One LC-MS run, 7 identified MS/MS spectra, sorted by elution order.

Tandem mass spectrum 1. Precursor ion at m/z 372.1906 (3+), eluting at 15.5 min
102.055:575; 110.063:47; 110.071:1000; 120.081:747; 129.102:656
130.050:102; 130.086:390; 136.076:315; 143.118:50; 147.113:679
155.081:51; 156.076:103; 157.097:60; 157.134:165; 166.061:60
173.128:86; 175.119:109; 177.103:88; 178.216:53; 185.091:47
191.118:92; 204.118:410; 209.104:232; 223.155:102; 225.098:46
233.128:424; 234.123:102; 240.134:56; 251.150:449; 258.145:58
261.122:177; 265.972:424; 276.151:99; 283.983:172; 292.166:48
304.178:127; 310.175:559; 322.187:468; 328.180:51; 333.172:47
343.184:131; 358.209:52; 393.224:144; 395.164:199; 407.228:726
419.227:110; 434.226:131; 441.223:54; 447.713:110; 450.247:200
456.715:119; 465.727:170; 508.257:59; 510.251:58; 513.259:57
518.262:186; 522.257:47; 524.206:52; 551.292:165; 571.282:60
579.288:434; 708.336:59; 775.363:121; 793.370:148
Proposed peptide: ALHAGEEPYK
Probability correct: 0.99
Close rivals: -
Explained peaks:
102.055:575 (E immonium); 110.063:47 (?); 110.071:1000 (H immonium); 120.081:747 (?); 129.102:656 (y_1-H2O)
130.050:102 (?); 130.086:390 (y_1-NH3); 136.076:315 (Y immonium); 143.118:50 (?); 147.113:679 (y_1)
155.081:51 (?); 156.076:103 (?); 157.097:60 (?); 157.134:165 (a_2); 166.061:60 (?)
173.128:86 (?); 175.119:109 (?); 177.103:88 (?); 178.216:53 (?); 185.091:47 (?)
191.118:92 (?); 204.118:410 (y_3^2+); 209.104:232 (internal HA); 223.155:102 (internal LH-CO); 225.098:46 (?)
233.128:424 (internal PY-CO); 234.123:102 (?); 240.134:56 (?); 251.150:449 (internal LH); 258.145:58 (?)
261.122:177 (internal PY); 265.972:424 (?); 276.151:99 (?); 283.983:172 (?); 292.166:48 (y_2-H2O)
304.178:127 (b_3-H2O); 310.175:559 (y_2); 322.187:468 (b_3); 328.180:51 (?); 333.172:47 (?)
343.184:131 (?); 358.209:52 (?); 393.224:144 (b_4); 395.164:199 (internal HAGE); 407.228:726 (y_3)
419.227:110 (?); 434.226:131 (?); 441.223:54 (?); 447.713:110 (?); 450.247:200 (b_5)
456.715:119 (y_8-H2O^2+); 465.727:170 (?); 508.257:59 (?); 510.251:58 (?); 513.259:57 (y_9-H2O^2+)
518.262:186 (y_4-H2O); 522.257:47 (y_9^2+); 524.206:52 (?); 551.292:165 (a_6); 571.282:60 (?)
579.288:434 (b_6); 708.336:59 (b_7); 775.363:121 (y_7-H2O); 793.370:148 (y_7)

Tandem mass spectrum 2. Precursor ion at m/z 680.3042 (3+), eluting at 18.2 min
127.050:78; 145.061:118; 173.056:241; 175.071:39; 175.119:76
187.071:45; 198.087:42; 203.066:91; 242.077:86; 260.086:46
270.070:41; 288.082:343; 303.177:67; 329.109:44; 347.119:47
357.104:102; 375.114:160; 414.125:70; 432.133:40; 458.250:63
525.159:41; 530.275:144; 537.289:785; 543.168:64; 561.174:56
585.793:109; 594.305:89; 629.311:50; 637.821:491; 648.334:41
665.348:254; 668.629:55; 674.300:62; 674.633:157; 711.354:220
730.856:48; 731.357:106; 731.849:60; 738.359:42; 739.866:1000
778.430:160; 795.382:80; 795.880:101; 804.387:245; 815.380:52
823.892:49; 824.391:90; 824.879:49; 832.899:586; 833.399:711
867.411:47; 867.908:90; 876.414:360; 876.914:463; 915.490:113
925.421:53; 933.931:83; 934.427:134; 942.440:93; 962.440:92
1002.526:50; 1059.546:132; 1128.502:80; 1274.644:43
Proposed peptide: N(+0.98)GDSGEGFSQGSHLQPHQR
Probability correct: 0.99
Close rivals: -
Explained peaks:
127.050:78 (?); 145.061:118 (a_2); 173.056:241 (b_2); 175.071:39 (internal DS-CO); 175.119:76 (y_1)
187.071:45 (internal GE); 198.087:42 (?); 203.066:91 (internal DS); 242.077:86 (?); 260.086:46 (a_3)
270.070:41 (b_3-H2O); 288.082:343 (b_3); 303.177:67 (y_2); 329.109:44 (?); 347.119:47 (a_4)
357.104:102 (b_4-H2O); 375.114:160 (b_4); 414.125:70 (b_5-H2O); 432.133:40 (b_5); 458.250:63 (y_7^2+)
525.159:41 (?); 530.275:144 (y_9^2+); 537.289:785 (y_4); 543.168:64 (b_6-H2O); 561.174:56 (b_6)
585.793:109 (y_10-NH3^2+); 594.305:89 (y_10^2+); 629.311:50 (y_11-NH3^2+); 637.821:491 (y_11^2+); 648.334:41 (?)
665.348:254 (y_5); 668.629:55 (?); 674.300:62 (precursor-H2O^3+); 674.633:157 (precursor-NH3^3+); 711.354:220 (y_12^2+)
730.856:48 (y_13-H2O^2+); 731.357:106 (y_13-NH3^2+); 731.849:60 (y_13-NH3^2+ 13C); 738.359:42 (?); 739.866:1000 (y_13^2+)
778.430:160 (y_6); 795.382:80 (y_14-H2O^2+); 795.880:101 (y_14-NH3^2+); 804.387:245 (y_14^2+); 815.380:52 (?)
823.892:49 (y_15-H2O^2+); 824.391:90 (y_15-NH3^2+); 824.879:49 (y_15-NH3^2+ 13C); 832.899:586 (y_15^2+); 833.399:711 (y_15^2+ 13C)
867.411:47 (y_16-H2O^2+); 867.908:90 (y_16-NH3^2+); 876.414:360 (y_16^2+); 876.914:463 (y_16^2+ 13C); 915.490:113 (y_7)
925.421:53 (y_17-NH3^2+); 933.931:83 (y_17^2+); 934.427:134 (y_17^2+ 13C); 942.440:93 (?); 962.440:92 (y_18^2+)
1002.526:50 (y_8); 1059.546:132 (y_9); 1128.502:80 (?); 1274.644:43 (y_11)

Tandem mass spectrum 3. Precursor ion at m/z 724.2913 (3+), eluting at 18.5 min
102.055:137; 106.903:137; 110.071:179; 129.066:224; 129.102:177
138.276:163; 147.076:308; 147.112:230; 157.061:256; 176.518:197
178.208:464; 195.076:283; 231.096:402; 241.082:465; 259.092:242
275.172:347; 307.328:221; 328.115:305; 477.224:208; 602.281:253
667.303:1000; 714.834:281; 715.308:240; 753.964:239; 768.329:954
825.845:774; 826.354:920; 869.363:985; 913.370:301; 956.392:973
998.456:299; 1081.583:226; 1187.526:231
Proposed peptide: EESSSDSDMGFHESQQNQK selected as M+1
Probability correct: 0.90
Close rivals: -
Explained peaks:
102.055:137 (a_1); 106.903:137 (?); 110.071:179 (H immonium); 129.066:224 (?); 129.102:177 (y_1-H2O)
138.276:163 (?); 147.076:308 (?); 147.112:230 (y_1); 157.061:256 (?); 176.518:197 (?)
178.208:464 (?); 195.076:283 (?); 231.096:402 (a_2); 241.082:465 (b_2-H2O); 259.092:242 (b_2)
275.172:347 (y_2); 307.328:221 (?); 328.115:305 (b_3-H2O); 477.224:208 (?); 602.281:253 (?)
667.303:1000 (y_11^2+); 714.834:281 (?); 715.308:240 (?); 753.964:239 (?); 768.329:954 (y_13^2+)
825.845:774 (y_14^2+); 826.354:920 (y_14^2+ 13C); 869.363:985 (y_15^2+); 913.370:301 (?); 956.392:973 (y_17^2+)
998.456:299 (y_8); 1081.583:226 (?); 1187.526:231 (?)

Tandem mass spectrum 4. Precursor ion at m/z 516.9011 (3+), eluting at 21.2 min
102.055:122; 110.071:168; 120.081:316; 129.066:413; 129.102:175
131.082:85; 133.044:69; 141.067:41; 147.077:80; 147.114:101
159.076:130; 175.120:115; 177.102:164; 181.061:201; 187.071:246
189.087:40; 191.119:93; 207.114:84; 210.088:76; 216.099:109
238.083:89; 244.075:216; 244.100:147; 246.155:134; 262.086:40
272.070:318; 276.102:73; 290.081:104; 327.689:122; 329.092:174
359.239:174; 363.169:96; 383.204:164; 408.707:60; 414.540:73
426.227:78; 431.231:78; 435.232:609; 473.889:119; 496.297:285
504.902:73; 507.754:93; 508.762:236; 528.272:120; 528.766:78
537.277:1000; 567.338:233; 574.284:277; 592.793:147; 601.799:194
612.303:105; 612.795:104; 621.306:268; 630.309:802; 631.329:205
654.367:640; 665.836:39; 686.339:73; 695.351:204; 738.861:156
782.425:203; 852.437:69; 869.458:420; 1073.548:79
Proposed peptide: EC(+57.02)GEGFSQSAHLAR
Probability correct: 0.99
Close rivals: -
Explained peaks:
102.055:122 (a_1); 110.071:168 (H immonium); 120.081:316 (F immonium); 129.066:413 (?); 129.102:175 (?)
131.082:85 (internal SA-CO); 133.044:69 (C(cam) immonium); 141.067:41 (internal SA-H2O); 147.077:80 (?); 147.114:101 (?)
159.076:130 (internal SA); 175.120:115 (y_1); 177.102:164 (?); 181.061:201 (?); 187.071:246 (internal GE)
189.087:40 (?); 191.119:93 (?); 207.114:84 (?); 210.088:76 (?); 216.099:109 (internal SQ)
238.083:89 (?); 244.075:216 (?); 244.100:147 (?); 246.155:134 (y_2); 262.086:40 (a_2)
272.070:318 (b_2-H2O); 276.102:73 (?); 290.081:104 (b_2); 327.689:122 (y_6^2+); 329.092:174 (b_3-H2O)
359.239:174 (y_3); 363.169:96 (internal FSQ); 383.204:164 (y_7-NH3^2+); 408.707:60 (?); 414.540:73 (?)
426.227:78 (y_8-H2O^2+); 431.231:78 (?); 435.232:609 (y_8^2+); 473.889:119 (y_13^3+); 496.297:285 (y_4)
504.902:73 (?); 507.754:93 (?); 508.762:236 (y_9^2+); 528.272:120 (y_10-H2O^2+); 528.766:78 (y_10-NH3^2+)
537.277:1000 (y_10^2+); 567.338:233 (y_5); 574.284:277 (?); 592.793:147 (y_11-H2O^2+); 601.799:194 (y_11^2+)
612.303:105 (?); 612.795:104 (?); 621.306:268 (y_12-H2O^2+); 630.309:802 (y_12^2+); 631.329:205 (?)
654.367:640 (y_6); 665.836:39 (?); 686.339:73 (?); 695.351:204 (?); 738.861:156 (?)
782.425:203 (y_7); 852.437:69 (y_8-NH3); 869.458:420 (y_8); 1073.548:79 (y_10)

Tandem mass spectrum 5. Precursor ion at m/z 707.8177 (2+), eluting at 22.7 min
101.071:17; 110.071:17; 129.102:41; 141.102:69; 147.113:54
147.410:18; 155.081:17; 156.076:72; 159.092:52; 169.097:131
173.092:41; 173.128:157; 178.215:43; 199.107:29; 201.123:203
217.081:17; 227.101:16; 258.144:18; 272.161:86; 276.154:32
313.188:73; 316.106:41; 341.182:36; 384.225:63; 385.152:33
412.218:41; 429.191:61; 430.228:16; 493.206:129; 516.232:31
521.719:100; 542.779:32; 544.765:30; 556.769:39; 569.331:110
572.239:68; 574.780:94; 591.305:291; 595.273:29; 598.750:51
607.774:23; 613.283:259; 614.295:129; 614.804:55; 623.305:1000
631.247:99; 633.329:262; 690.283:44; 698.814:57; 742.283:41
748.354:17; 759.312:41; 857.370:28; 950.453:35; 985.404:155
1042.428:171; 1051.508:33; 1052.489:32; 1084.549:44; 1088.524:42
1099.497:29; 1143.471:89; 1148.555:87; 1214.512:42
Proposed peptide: SLATGPEQSDIC(+57.02)H
Probability correct: 0.99
Close rivals: -
Explained peaks:
101.071:17 (Q immonium); 110.071:17 (H immonium); 129.102:41 (?); 141.102:69 (?); 147.113:54 (?)
147.410:18 (?); 155.081:17 (?); 156.076:72 (y_1); 159.092:52 (?); 169.097:131 (?)
173.092:41 (?); 173.128:157 (a_2); 178.215:43 (?); 199.107:29 (?); 201.123:203 (b_2)
217.081:17 (?); 227.101:16 (?); 258.144:18 (?); 272.161:86 (b_3); 276.154:32 (?)
313.188:73 (?); 316.106:41 (y_2); 341.182:36 (?); 384.225:63 (?); 385.152:33 (?)
412.218:41 (b_5-H2O); 429.191:61 (y_3); 430.228:16 (b_5); 493.206:129 (y_8^2+); 516.232:31 (?)
521.719:100 (y_9^2+); 542.779:32 (?); 544.765:30 (?); 556.769:39 (?); 569.331:110 (?)
572.239:68 (y_10^2+); 574.780:94 (?); 591.305:291 (?); 595.273:29 (?); 598.750:51 (y_11-H2O^2+)
607.774:23 (?); 613.283:259 (?); 614.295:129 (?); 614.804:55 (?); 623.305:1000 (?)
631.247:99 (y_5); 633.329:262 (?); 690.283:44 (?); 698.814:57 (precursor-H2O^2+); 742.283:41 (y_6-NH3)
748.354:17 (?); 759.312:41 (y_6); 857.370:28 (?); 950.453:35 (?); 985.404:155 (y_8)
1042.428:171 (y_9); 1051.508:33 (?); 1052.489:32 (?); 1084.549:44 (?); 1088.524:42 (?)
1099.497:29 (?); 1143.471:89 (y_10); 1148.555:87 (?); 1214.512:42 (y_11)

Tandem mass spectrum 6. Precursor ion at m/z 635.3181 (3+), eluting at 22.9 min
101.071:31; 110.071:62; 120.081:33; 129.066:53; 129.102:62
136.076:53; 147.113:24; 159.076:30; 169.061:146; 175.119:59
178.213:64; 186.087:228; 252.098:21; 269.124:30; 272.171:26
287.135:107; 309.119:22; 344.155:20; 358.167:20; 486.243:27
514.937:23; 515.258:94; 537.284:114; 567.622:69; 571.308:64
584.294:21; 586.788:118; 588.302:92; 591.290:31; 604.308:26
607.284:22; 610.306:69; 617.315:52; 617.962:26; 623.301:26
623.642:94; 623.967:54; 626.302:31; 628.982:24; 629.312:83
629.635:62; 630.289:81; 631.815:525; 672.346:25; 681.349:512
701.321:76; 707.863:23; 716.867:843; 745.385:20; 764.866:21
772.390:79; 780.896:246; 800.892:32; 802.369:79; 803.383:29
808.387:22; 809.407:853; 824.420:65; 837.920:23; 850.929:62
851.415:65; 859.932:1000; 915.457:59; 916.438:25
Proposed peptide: GQTGQAVSGAQVSSWRER
Probability correct: 0.99
Close rivals: -
Explained peaks:
101.071:31 (Q immonium); 110.071:62 (?); 120.081:33 (?); 129.066:53 (internal GA); 129.102:62 (?)
136.076:53 (?); 147.113:24 (?); 159.076:30 (internal TG); 169.061:146 (b_2-NH3); 175.119:59 (y_1)
178.213:64 (?); 186.087:228 (b_2); 252.098:21 (?); 269.124:30 (b_3-H2O); 272.171:26 (?)
287.135:107 (b_3); 309.119:22 (?); 344.155:20 (b_4); 358.167:20 (internal TGQA); 486.243:27 (?)
514.937:23 (?); 515.258:94 (?); 537.284:114 (?); 567.622:69 (?); 571.308:64 (?)
584.294:21 (?); 586.788:118 (?); 588.302:92 (y_10^2+); 591.290:31 (?); 604.308:26 (?)
607.284:22 (?); 610.306:69 (?); 617.315:52 (?); 617.962:26 (?); 623.301:26 (y_11-NH3^2+)
623.642:94 (?); 623.967:54 (?); 626.302:31 (?); 628.982:24 (?); 629.312:83 (precursor-H2O^3+)
629.635:62 (precursor-NH3^3+); 630.289:81 (?); 631.815:525 (y_11^2+); 672.346:25 (y_12-H2O^2+); 681.349:512 (y_12^2+)
701.321:76 (?); 707.863:23 (y_13-H2O^2+); 716.867:843 (y_13^2+); 745.385:20 (?); 764.866:21 (?)
772.390:79 (y_14-NH3^2+); 780.896:246 (y_14^2+); 800.892:32 (b_16^2+); 802.369:79 (?); 803.383:29 (y_6-NH3)
808.387:22 (?); 809.407:853 (y_15^2+); 824.420:65 (?); 837.920:23 (?); 850.929:62 (y_16-H2O^2+)
851.415:65 (y_16-NH3^2+); 859.932:1000 (y_16^2+); 915.457:59 (?); 916.438:25 (?)

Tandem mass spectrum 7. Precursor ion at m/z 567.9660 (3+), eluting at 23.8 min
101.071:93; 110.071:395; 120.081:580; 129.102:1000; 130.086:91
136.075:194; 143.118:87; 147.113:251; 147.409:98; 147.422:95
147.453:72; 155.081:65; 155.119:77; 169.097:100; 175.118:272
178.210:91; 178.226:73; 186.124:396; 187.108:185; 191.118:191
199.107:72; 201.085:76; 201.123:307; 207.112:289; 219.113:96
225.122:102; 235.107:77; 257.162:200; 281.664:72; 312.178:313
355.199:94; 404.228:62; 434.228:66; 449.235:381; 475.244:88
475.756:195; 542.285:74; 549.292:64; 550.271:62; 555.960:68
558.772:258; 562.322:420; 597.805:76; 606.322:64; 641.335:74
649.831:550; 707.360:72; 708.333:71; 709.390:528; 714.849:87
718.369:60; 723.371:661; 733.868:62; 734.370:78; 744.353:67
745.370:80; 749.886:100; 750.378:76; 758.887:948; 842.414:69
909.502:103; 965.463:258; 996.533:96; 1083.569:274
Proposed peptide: GKAFSQSSSLFLHHR
Probability correct: 0.99
Close rivals: -
Explained peaks:
101.071:93 (Q immonium); 110.071:395 (H immonium); 120.081:580 (b_3-H2O^2+); 129.102:1000 (?); 130.086:91 (?)
136.075:194 (?); 143.118:87 (?); 147.113:251 (?); 147.409:98 (?); 147.422:95 (?)
147.453:72 (?); 155.081:65 (?); 155.119:77 (?); 169.097:100 (b_2-NH3); 175.118:272 (y_1)
178.210:91 (?); 178.226:73 (?); 186.124:396 (b_2); 187.108:185 (?); 191.118:191 (internal AF-CO)
199.107:72 (?); 201.085:76 (?); 201.123:307 (internal SL); 207.112:289 (internal FS-CO); 219.113:96 (internal AF)
225.122:102 (y_3^2+); 235.107:77 (internal FS); 257.162:200 (b_3); 281.664:72 (y_4^2+); 312.178:313 (y_2)
355.199:94 (y_5^2+); 404.228:62 (b_4); 434.228:66 (?); 449.235:381 (y_3); 475.244:88 (?)
475.756:195 (?); 542.285:74 (y_9^2+); 549.292:64 (?); 550.271:62 (?); 555.960:68 (?)
558.772:258 (?); 562.322:420 (y_4); 597.805:76 (y_10-NH3^2+); 606.322:64 (y_10^2+); 641.335:74 (?)
649.831:550 (y_11^2+); 707.360:72 (?); 708.333:71 (?); 709.390:528 (y_5); 714.849:87 (y_12-NH3^2+)
718.369:60 (?); 723.371:661 (y_12^2+); 733.868:62 (?); 734.370:78 (?); 744.353:67 (?)
745.370:80 (?); 749.886:100 (y_13-H2O^2+); 750.378:76 (y_13-NH3^2+); 758.887:948 (y_13^2+); 842.414:69 (?)
909.502:103 (y_7); 965.463:258 (?); 996.533:96 (y_8); 1083.569:274 (y_9)

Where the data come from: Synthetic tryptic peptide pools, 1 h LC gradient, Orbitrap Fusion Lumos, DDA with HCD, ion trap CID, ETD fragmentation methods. Sample details: run type: standard; material: synthetic tryptic peptide pool. Fragmentation: HCD. Source: synthetic peptides.